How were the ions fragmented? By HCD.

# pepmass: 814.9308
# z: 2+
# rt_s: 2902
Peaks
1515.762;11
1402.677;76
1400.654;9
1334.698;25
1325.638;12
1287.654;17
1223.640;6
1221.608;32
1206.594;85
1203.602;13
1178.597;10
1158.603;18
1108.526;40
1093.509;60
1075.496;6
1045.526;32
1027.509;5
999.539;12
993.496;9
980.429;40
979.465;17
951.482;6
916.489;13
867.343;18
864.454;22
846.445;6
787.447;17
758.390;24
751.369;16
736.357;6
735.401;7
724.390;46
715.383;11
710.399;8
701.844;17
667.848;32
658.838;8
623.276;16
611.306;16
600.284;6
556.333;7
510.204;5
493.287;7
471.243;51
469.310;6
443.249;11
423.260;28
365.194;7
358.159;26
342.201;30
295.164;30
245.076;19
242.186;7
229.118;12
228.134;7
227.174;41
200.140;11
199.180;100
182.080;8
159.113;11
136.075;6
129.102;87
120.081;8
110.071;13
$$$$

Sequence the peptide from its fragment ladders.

The precursor at m/z 814.9308, charge 2+, has a neutral mass of 1627.847 Da.

For the y series, read from the C-terminus and start from water plus a proton (19.018):
y1 182.080: +163.062 = Y
y2 295.164: +113.084 = L/I
y3 423.260: +128.096 = K
y? 787.447: +364.187 = a stretch of undetermined residues
y? 916.489: +129.042 = E
y? 1045.526: +129.037 = E
y? 1158.603: +113.077 = L/I
y? 1287.654: +129.051 = E
y? 1402.677: +115.023 = D
y? 1515.762: +113.085 = L/I
Going from the last y ion to the whole peptide (MH+): 113.09 = L/I

b ions: N-terminus first, starting mass one proton (1.007):
b2 227.174: +226.167 = a mass that would fit L/I + L/I
b3 342.201: +115.027 = D
b4 471.243: +129.042 = E
b? 979.465: +508.222 = a stretch of undetermined residues
b? 1093.509: +114.044 = N
b? 1206.594: +113.085 = L/I
b? 1334.698: +128.104 = K
(MH+ - H2O) less the final b ion: 276.15 = a gap that could be L/I + Y

b 979.465 plus y 787.447 differs from the neutral mass plus two protons by 137.05 = H

It matches ILDEIEEHNIKIY, which is 1627.846 Da by calculation. The masses do not tell L from I, so that choice is not read from the ladders.

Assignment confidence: 99%
Labelled peaks: immonium H (110.071), immonium Y (136.075), y1 (182.080), a2 (199.180), internal NI-CO (200.140), b2 (227.174), internal NI (228.134), internal LD (229.118), internal IK (242.186), internal DE (245.076), y2 (295.164), b3 (342.201), internal LDE (358.159), internal HNI (365.194), y3 (423.260), a4 (443.249), internal NIKI (469.310), b4 (471.243), internal HNIK (493.287), b11-H2O(2+) (658.838), b11(2+) (667.848), y11(2+) (701.844), b12-H2O(2+) (715.383), b12(2+) (724.390), y12(2+) (758.390), y6 (787.447), y7 (916.489), b8 (979.465), y8-H2O (1027.509), y8 (1045.526), b9-H2O (1075.496), b9 (1093.509), y9 (1158.603), a10 (1178.597), b10 (1206.594), y10 (1287.654), b11 (1334.698), y11 (1402.677), y12 (1515.762)